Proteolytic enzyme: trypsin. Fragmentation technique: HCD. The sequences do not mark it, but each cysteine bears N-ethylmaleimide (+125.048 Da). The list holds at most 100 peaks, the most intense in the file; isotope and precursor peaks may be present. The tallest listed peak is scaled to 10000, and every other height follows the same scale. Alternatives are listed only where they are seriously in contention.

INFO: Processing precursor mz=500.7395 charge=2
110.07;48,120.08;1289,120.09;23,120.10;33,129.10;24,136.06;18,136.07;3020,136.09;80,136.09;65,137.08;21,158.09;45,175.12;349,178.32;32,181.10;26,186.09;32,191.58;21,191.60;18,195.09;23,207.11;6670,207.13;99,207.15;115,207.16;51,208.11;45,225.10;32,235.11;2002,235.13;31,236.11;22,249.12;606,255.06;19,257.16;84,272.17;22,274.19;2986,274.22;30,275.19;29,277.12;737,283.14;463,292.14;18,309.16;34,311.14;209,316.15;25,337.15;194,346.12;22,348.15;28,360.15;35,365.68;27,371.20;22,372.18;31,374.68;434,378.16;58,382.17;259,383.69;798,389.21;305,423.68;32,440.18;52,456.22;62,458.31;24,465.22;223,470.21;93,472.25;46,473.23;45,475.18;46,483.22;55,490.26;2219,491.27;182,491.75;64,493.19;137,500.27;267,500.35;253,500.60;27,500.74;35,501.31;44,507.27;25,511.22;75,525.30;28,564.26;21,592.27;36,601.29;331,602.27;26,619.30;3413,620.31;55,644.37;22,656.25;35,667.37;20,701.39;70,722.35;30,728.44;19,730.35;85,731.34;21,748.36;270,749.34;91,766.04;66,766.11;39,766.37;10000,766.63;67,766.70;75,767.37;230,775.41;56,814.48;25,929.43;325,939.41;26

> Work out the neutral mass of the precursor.
The m/z less the proton mass (1.00728), all multiplied by 2, is 999.464 Da.

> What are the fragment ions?
175.12  y1
274.19  y2
389.21  y3
490.26  y4
619.30  y5
766.37  y6
383.69  y6^2
929.43  y7
465.22  y7^2
235.11  b2
382.17  b3
511.22  b4
158.09  y1-NH3
257.16  y2-NH3
371.20  y3-H2O
372.18  y3-NH3
472.25  y4-H2O
473.23  y4-NH3
601.29  y5-H2O
602.27  y5-NH3
748.36  y6-H2O
749.34  y6-NH3
374.68  y6-H2O^2
456.22  y7-H2O^2
207.11  a2
483.22  a4
500.74  prec^2
249.12  int(FE-CO)
277.12  int(FE)
283.14  int(YF-CO)
311.14  int(YF)
316.15  int(TDV)
346.12  int(ETD)
360.15  int(FET-H2O)
378.16  int(FET)
440.18  int(YFE)
493.19  int(FETD)
120.08  imm(F)
136.07  imm(Y)
137.08  imm(Y) M+1
236.11  b2 M+1
275.19  y2 M+1
620.31  y5 M+1
767.37  y6 M+1

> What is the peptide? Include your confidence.
#1 AYFETDVR (very strong)

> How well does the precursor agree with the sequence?
Error in ppm: -1.7 (calculated m/z 500.7404).

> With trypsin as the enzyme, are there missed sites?
No missed sites.